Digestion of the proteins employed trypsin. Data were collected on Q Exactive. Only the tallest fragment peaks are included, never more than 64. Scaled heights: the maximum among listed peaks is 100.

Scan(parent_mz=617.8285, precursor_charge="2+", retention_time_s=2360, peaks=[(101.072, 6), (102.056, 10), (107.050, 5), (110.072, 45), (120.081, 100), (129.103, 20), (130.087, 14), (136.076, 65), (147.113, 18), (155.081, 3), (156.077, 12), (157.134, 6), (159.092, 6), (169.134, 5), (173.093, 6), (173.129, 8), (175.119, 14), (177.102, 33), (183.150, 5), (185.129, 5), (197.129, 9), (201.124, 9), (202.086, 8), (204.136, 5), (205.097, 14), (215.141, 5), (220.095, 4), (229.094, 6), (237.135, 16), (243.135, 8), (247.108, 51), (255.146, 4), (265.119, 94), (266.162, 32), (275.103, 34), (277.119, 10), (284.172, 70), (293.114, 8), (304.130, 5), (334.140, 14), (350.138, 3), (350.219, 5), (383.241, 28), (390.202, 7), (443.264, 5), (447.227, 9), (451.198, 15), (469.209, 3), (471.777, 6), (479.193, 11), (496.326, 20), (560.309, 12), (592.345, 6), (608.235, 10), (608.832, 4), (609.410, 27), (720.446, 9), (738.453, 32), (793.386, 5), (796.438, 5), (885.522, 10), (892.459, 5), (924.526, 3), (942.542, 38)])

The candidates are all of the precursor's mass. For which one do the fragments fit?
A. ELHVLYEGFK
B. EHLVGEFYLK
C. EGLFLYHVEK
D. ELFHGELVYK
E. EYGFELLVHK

Answer: E

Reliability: firm
What each peak is:
120.081,imm F
265.119,a2
284.172,y2
136.076,imm Y
110.072,imm H
942.542,y8
275.103,b2-H2O
177.102,internal-GF-CO
738.453,y6
266.162,y2-H2O
383.241,y3
609.410,y5
496.326,y4
129.103,y1-H2O
147.113,y1
237.135,internal-VH
205.097,internal-GF
334.140,internal-GFE
130.087,y1-NH3
479.193,b4-H2O
608.235,b5-H2O
885.522,y7
277.119,internal-FE
102.056,a1
447.227,internal-GFEL
720.446,y6-H2O
243.135,internal-EL
293.114,b2
390.202,internal-FEL
471.777,y8++
350.219,internal-LVH
443.264,y7++
215.141,internal-EL-CO
350.138,b3
924.526,y8-H2O